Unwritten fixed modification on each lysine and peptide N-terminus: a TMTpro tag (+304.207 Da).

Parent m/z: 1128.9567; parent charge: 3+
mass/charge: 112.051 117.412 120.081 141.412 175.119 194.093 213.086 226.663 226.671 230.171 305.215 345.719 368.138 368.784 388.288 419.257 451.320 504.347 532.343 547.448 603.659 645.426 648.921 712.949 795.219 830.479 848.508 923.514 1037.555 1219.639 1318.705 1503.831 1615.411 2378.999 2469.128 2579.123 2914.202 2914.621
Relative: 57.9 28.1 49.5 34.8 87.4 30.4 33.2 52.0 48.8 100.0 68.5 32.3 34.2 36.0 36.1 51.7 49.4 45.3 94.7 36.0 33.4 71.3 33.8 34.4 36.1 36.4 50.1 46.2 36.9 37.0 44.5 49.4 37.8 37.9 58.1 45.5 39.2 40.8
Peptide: NLIYDNADNKLALVEENGIFELLR (probable, 90%)
PTMs: only the fixed ones
Bonds covered: 8 of 23
Ion assignments: 120.08 (immonium F), 175.12 (y1), 305.22 (tag ion), 419.26 (b1), 504.35 (a2), 532.34 (b2), 645.43 (b3), 830.48 (y7-NH3), 923.51 (b5), 1037.56 (b6), 1219.64 (y10), 1318.71 (y11)

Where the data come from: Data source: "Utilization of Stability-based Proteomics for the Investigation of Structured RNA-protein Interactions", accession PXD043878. Taxonomy: Homo sapiens. The proteins underwent trypsin digestion. Instrument used: Orbitrap Exploris 480. Fragmentation used: HCD.